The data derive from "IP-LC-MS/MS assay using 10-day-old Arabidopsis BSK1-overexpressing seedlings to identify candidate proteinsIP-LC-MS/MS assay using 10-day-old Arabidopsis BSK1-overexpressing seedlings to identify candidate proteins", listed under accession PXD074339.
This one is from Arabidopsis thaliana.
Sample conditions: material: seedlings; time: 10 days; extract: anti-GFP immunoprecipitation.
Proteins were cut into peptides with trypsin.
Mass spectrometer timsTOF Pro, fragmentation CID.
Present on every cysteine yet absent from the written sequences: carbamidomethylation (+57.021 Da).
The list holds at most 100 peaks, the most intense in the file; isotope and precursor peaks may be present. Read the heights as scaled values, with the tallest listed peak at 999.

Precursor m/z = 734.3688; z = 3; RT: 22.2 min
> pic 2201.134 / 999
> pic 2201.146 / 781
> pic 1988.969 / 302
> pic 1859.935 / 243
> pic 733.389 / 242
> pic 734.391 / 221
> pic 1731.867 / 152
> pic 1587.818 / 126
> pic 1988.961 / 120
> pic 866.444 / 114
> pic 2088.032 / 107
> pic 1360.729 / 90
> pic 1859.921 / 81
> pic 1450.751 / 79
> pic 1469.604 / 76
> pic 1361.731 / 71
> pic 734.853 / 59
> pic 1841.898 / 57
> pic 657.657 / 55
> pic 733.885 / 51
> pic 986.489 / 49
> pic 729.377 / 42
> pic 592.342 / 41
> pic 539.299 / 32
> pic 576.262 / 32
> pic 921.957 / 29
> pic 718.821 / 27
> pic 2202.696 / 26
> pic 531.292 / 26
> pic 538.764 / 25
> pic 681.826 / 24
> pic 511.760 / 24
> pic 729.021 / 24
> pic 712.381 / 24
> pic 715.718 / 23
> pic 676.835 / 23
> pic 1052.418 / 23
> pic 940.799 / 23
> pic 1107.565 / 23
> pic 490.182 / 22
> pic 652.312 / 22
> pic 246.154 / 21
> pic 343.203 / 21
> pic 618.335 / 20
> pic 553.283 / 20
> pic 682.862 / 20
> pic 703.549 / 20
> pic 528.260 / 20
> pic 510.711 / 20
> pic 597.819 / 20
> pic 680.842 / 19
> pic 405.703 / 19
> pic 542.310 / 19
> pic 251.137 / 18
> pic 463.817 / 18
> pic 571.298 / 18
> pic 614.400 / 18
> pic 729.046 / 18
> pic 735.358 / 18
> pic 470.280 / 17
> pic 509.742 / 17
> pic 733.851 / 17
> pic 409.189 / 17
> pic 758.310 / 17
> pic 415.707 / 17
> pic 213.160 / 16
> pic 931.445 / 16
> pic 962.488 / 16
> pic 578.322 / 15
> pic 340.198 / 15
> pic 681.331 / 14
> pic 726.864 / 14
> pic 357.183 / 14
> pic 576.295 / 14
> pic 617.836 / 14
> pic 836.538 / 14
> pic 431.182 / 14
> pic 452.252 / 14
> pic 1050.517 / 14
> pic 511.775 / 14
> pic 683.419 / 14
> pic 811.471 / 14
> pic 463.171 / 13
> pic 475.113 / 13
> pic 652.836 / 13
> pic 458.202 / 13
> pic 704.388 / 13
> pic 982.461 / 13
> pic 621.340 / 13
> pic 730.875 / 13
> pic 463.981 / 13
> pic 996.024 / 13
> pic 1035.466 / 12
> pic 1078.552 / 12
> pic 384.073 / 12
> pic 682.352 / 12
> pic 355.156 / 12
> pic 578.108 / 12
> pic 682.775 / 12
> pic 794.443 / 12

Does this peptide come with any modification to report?
Nope.

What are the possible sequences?
IVEQGSHSELVSRPEGAYSR
Probability: 0.99

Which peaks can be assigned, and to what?
213.160 b2; 452.252 b4-H2O; 511.760 y9 2+; 553.283 y5; 617.836 y11 2+; 618.335 y11 2+ isotope; 682.352 y12 2+; 866.444 y16 2+; 921.957 y17-NH3 2+; 986.489 y18-NH3 2+; 1450.751 y13; 1587.818 y14; 1731.867 y16; 1841.898 y17-H2O; 1859.921 y17; 1988.961 y18; 2088.032 y19; 2201.134 parent

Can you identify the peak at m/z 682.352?
Peak m/z 682.352 -> y12 2+: the last 12 residues (ELVSRPEGAYSR), charge 2+.

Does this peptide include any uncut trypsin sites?
No missed cleavages.

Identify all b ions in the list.
b2.

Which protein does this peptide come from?
ABC transporter B family member 19 (ABCB19, Q9LJX0), residues 1224 to 1243 (shared; other genes: 3).